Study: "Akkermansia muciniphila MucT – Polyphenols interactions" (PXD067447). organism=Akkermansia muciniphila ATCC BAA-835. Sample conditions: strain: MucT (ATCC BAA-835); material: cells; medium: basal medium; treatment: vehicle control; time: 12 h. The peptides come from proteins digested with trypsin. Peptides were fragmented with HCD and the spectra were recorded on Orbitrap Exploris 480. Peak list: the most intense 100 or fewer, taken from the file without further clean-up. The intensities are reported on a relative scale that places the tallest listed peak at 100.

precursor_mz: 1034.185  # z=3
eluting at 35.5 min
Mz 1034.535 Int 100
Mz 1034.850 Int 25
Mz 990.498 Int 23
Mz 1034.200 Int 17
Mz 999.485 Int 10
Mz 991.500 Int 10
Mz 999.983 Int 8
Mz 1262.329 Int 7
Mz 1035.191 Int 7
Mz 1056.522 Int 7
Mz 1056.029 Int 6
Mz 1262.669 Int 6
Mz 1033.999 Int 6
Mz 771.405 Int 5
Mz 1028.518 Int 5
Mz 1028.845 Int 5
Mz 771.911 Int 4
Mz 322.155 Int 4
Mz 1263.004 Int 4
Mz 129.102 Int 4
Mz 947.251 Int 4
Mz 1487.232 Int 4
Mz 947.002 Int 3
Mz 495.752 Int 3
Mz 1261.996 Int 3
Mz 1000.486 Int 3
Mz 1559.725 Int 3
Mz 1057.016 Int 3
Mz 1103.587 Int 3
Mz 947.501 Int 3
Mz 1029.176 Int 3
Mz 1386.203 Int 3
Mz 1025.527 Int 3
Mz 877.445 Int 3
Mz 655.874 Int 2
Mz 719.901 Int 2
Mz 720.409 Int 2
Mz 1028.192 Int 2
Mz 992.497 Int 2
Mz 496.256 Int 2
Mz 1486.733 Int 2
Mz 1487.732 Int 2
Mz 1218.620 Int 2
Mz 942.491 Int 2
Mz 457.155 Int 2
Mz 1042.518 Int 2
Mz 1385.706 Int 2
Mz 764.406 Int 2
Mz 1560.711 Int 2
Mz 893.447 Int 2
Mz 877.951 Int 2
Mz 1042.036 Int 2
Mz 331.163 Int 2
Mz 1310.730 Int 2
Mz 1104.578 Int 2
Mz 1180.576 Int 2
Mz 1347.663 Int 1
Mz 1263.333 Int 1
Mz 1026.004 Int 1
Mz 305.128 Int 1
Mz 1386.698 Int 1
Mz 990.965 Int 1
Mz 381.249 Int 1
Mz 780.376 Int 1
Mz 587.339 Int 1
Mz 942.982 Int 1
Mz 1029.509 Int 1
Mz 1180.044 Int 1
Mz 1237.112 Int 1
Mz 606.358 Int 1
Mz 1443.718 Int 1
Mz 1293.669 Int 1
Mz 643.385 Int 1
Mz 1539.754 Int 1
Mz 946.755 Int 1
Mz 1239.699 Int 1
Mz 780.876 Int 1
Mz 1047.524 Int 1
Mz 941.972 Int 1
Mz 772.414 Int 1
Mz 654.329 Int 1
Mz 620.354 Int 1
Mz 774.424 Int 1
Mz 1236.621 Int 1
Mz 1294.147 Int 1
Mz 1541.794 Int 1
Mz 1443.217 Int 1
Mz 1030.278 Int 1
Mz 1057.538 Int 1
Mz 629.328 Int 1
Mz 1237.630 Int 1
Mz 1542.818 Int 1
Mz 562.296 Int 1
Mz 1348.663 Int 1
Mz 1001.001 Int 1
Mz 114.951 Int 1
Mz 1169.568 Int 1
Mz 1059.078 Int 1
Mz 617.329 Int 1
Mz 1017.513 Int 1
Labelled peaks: 617.329 = y5, 764.406 = y6, 893.447 = y7, 990.498 = y8, 495.752 = y8²⁺, 1103.587 = y9, 1218.620 = y10, 1347.663 = y11, 1559.725 = y13, 780.376 = y13²⁺, 1236.621 = y21²⁺, 1385.706 = y24²⁺, 1443.217 = y25²⁺, 1486.733 = y26²⁺, 331.163 = b3, 629.328 = b6, 1239.699 = b11, 620.354 = b11²⁺, 1310.730 = b12, 655.874 = b12²⁺, 719.901 = b13²⁺, 1541.794 = b14, 771.405 = b14²⁺, 877.445 = b16²⁺, 941.972 = b17²⁺, 999.485 = b18²⁺, 1056.029 = b19²⁺, 990.965 = b18-NH3²⁺, 1047.524 = b19-NH3²⁺, 1028.192 = precursor-H2O³⁺, 1028.518 = precursor-NH3³⁺, 457.155 = internal-PDED, 496.256 = y8²⁺ M+1, 720.409 = b13²⁺ M+1, 771.911 = b14²⁺ M+1, 772.414 = b14²⁺ M+2, 780.876 = y13²⁺ M+1, 877.951 = b16²⁺ M+1, 991.500 = y8 M+1, 992.497 = y8 M+2, 999.983 = b18²⁺ M+1, 1000.486 = b18²⁺ M+2, 1028.845 = precursor-NH3³⁺ M+1, 1029.176 = precursor-NH3³⁺ M+2, 1029.509 = precursor-NH3³⁺ M+3, 1056.522 = b19²⁺ M+1, 1057.016 = b19²⁺ M+2, 1348.663 = y11 M+1, 1386.203 = y24²⁺ M+1, 1386.698 = y24²⁺ M+2, 1443.718 = y25²⁺ M+1, 1487.232 = y26²⁺ M+1, 1487.732 = y26²⁺ M+2
Potential peptides:
#1 KSDGQLILREVAQCPDEDIPEFQNISR: 99%
Explained intensity: 41%
Bond coverage: 15 of 26
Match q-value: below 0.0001
Protein match: UTP--glucose-1-phosphate uridylyltransferase (Amuc_1741, B2UMK3)
Protein positions: 257-283
Order not shown by the fragments: G4-L6, I7-V11, P15-D16, Q23-R27